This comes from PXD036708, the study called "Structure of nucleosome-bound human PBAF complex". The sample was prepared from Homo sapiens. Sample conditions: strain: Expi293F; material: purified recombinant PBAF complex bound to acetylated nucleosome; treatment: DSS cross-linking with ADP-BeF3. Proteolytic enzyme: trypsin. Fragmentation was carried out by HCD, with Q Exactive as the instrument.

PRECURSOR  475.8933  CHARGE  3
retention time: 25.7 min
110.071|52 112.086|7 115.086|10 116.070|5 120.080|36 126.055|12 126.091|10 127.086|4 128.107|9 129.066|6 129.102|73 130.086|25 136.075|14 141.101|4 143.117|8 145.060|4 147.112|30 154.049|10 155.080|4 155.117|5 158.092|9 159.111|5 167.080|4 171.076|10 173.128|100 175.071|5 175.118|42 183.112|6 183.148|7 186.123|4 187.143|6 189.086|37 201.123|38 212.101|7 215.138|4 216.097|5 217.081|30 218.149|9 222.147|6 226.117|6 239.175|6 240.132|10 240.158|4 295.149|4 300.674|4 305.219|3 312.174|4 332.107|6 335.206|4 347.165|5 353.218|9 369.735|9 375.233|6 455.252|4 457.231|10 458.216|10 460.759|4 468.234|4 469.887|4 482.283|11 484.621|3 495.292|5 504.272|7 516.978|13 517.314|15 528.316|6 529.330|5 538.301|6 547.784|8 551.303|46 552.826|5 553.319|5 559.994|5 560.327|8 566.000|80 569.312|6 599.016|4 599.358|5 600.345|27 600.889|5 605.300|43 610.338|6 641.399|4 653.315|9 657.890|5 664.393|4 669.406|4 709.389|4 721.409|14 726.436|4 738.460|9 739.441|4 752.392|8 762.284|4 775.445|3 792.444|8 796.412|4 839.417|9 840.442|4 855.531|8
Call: SEDSSGAAGLS(-h2o)GLHR
Assignment confidence: 0.90
Lower-ranked matches: none found
Modified residues: dehydration on S11 | Elemental formula: C57H92N20O23 | Theoretical neutral mass: 1424.6644 Da | Precursor error: -4.4 ppm | Bonds covered: 11 of 14 | Source protein: Protein polybromo-1 (PBRM1, Q86U86) | Residues: 931-945 | Species: Homo sapiens | Measured neutral mass: 1424.658 Da | Residues the ladder does not order: S1-E2, G6-A7, G12-L13
Annotated peaks:
y1: 175.12
y2: 312.17
y4: 482.28
y5: 551.30
y6: 664.39
y7: 721.41
y8: 792.44
y10^2+: 460.76
y11^2+: 504.27
y12^2+: 547.78
y13^2+: 605.30
b2: 217.08
b3: 332.11
b9: 762.28
y1-NH3: 158.09
y2-NH3: 295.15
a2: 189.09
prec-H2O^3+: 469.89
internal SGA: 216.10
internal GLS(-h2o): 240.13
internal LS(-h2o)GL: 353.22
immonium H: 110.07
immonium R-NH3: 112.09